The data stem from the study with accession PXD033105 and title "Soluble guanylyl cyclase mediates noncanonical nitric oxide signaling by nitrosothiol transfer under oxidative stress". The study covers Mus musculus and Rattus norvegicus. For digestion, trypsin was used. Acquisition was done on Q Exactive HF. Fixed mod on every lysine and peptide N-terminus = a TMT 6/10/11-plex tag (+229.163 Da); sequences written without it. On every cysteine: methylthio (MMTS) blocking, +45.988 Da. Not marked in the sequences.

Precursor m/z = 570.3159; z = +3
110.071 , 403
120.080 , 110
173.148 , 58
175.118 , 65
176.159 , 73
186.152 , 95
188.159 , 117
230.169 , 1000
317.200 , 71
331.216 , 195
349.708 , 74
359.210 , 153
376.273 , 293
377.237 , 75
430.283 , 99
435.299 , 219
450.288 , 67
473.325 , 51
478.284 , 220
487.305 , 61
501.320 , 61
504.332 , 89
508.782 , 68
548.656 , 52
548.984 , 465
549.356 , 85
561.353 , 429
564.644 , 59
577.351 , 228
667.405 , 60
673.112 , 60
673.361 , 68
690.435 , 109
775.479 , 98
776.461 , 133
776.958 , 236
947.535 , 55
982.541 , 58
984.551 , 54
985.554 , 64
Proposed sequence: TFVLSM[+15.9949]SHGQK, probability 99%
PTMs: oxidation on M6
Formula: C70[13C]8H127N17[15N]2O21S
Precursor mass error: -7.3 ppm
Precursor neutral mass: 1707.926 Da
Matched peaks: y1 376.273, y2 504.332, y3 561.353, y4^2+ 349.708, b1 331.216, b2 478.284, b3 577.351, b4 690.435, y2-NH3 487.305, b7-CH4SO 947.535, a2 450.288, a3 549.356, precursor-CH4SO^3+ 548.984, precursor-NH3^3+ 564.644, H immonium 110.071, F immonium 120.080, intact tag 230.169